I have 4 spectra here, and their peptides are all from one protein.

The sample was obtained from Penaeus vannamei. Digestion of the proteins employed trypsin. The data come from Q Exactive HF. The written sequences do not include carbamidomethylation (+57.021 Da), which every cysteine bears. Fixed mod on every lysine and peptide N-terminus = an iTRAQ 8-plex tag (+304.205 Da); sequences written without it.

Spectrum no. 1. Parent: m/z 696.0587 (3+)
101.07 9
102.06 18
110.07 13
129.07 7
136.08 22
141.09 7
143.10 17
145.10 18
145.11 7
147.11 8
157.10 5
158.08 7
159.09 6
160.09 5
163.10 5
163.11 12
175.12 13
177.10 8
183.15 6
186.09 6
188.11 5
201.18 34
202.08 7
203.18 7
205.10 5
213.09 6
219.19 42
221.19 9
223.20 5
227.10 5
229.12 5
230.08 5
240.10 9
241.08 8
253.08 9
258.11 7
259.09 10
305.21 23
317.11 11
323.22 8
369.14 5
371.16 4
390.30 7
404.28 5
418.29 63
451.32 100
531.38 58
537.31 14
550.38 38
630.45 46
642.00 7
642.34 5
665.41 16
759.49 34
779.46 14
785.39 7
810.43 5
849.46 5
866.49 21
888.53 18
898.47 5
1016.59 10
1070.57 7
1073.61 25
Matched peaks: 101.07 Imm-Q | 102.06 Imm-E | 177.10 int. GF-CO | 186.09 int. QG | 202.08 int. SN | 205.10 int. GF | 229.12 int. VE | 230.08 int. ND | 240.10 int. EQ-H2O | 241.08 int. EE-H2O | 258.11 int. EQ | 259.09 int. EE | 305.21 whole tag | 317.11 int. SND | 390.30 a1 | 418.29 b1 | 451.32 y1 | 531.38 b2 | 550.38 y2 | 630.45 b3 | 665.41 y3 | 759.49 b4 | 779.46 y4 | 849.46 y5-NH3 | 866.49 y5 | 888.53 b5 | 1016.59 b6 | 1070.57 y7 | 1073.61 b7
Top hit: ILVEEQGFSNDVK
Estimated confidence: secure

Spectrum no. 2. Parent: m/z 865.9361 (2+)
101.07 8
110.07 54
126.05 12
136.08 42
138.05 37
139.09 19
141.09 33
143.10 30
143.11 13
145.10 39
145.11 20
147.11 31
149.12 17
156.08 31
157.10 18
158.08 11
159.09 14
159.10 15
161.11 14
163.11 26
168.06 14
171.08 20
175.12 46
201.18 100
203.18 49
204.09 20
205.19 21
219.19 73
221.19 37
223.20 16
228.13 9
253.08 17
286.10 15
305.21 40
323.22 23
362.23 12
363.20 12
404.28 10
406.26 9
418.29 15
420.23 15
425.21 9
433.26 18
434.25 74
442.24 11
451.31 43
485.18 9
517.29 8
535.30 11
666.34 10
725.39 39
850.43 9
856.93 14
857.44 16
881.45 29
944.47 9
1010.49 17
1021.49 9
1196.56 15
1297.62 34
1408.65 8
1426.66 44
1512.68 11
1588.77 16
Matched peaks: 136.08 Imm-Y | 159.09 Imm-W | 175.12 y1 | 363.20 y3 | 406.26 a1 | 434.25 b1 | 517.29 b2-H2O | 535.30 b2 | 850.43 b4 | 856.93 precursor-H2O^2 | 857.44 precursor-NH3^2 | 881.45 y8 | 1010.49 y9 | 1021.49 b6 | 1196.56 y10 | 1297.62 b8
Top hit: ETWEGNYLASTR
Estimated confidence: secure

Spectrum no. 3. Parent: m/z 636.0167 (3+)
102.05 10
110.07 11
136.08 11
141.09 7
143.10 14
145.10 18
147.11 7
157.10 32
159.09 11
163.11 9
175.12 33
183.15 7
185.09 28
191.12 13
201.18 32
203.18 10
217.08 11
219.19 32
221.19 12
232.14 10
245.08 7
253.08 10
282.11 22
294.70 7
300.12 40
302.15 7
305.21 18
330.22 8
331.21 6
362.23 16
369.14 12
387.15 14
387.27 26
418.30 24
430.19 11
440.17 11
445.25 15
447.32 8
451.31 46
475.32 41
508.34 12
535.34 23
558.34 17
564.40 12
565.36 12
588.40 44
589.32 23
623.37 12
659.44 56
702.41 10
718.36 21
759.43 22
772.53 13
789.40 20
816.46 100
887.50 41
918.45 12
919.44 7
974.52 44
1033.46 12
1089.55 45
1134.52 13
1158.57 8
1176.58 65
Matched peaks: 102.05 Imm-E | 175.12 y1 | 232.14 y2 | 331.21 y3 | 362.23 b1 | 445.25 y4 | 447.32 a2 | 475.32 b2 | 558.34 y5 | 588.40 b3 | 659.44 b4 | 718.36 y6 | 772.53 b5 | 789.40 y7 | 918.45 y8 | 1033.46 y9 | 1134.52 y10
Top hit: GIIAITDEACLNVGR
Estimated confidence: secure

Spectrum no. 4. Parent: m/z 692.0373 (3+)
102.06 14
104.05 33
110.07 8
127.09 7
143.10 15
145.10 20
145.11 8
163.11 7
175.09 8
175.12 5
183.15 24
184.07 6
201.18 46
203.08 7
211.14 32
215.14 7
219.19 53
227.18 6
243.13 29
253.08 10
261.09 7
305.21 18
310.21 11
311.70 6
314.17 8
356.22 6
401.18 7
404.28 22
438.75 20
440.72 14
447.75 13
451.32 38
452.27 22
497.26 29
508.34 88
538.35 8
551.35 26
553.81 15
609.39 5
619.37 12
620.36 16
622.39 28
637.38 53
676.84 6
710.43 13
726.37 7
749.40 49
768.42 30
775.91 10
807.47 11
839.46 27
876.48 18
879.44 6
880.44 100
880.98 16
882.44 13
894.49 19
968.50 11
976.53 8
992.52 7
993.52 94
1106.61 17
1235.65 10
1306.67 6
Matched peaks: 102.06 Imm-E | 104.05 Imm-M | 175.09 int. AM-CO | 203.08 int. AM | 215.14 int. LE-CO | 227.18 int. LL | 243.13 int. LE | 261.09 int. EM | 305.21 whole tag | 314.17 int. LEA | 356.22 int. LLE | 404.28 b1 | 451.32 y1 | 508.34 y2 | 619.37 y3-H2O | 620.36 b3 | 637.38 y3 | 749.40 b4 | 768.42 y4 | 839.46 y5 | 880.44 b5 | 968.50 y6 | 993.52 b6 | 1106.61 b7 | 1235.65 b8 | 1306.67 b9
Top hit: VTDEMLLEAMEGK
Estimated confidence: secure
Probably mixed in: FVAANSLPLVVDFNHETASK, charge 4, m/z 692.64; its peaks: 538.35 y2 | 551.35 b2 | 622.39 b3 | 710.43 y4 | 807.47 b5 | 894.49 b6 | 976.53 y6

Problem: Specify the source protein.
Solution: Myosin-IA (C7M84_000161, A0A423TXC1).

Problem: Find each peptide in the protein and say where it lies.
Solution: GIIAITDEACLNVGR (607-621), VTDEMLLEAMEGK (622-634), ILVEEQGFSNDVK (817-829), ETWEGNYLASTR (977-988).

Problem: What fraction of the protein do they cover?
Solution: The peptides include 53 of the 1152 residues of the protein (5%).